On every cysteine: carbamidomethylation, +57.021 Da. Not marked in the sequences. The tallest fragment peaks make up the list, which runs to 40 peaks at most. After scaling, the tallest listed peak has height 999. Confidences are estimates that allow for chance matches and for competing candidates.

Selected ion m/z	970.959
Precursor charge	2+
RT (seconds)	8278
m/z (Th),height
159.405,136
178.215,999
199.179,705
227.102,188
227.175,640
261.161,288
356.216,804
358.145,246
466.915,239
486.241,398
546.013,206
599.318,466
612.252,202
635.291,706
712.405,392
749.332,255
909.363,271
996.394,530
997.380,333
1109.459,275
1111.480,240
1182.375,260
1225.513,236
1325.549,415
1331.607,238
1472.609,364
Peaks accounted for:
y5	635.291
y6	749.332
y7	909.363
y8	996.394
y9	1109.459
y11	1325.549
y12	1472.609
b2	227.175
b3	356.216
a2	199.179
PE internal	227.102
LF internal	261.161
PEM internal	358.145
First choice: LLELFTDLSCNPEMMK
Assignment confidence: 0.99
Next best: -
PTMs: only the fixed ones; Formula: C84H137N19O27S3; Monoisotopic mass: 1939.9093 Da; Explained intensity: 57%; Bond coverage: 9 of 15; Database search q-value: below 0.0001; Stretches of unproven order: T6-D7, P12-K16

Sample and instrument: The sample was taken from Homo sapiens. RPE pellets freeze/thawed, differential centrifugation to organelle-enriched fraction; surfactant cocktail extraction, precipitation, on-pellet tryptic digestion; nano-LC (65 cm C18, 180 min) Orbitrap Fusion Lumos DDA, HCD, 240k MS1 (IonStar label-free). The sample: material: retinal pigment epithelium, organelle-enriched fraction; clinical group: early AMD (Minnesota Grading System stage 2). Protease for the digest: trypsin. MS/MS acquired on Orbitrap Fusion Lumos.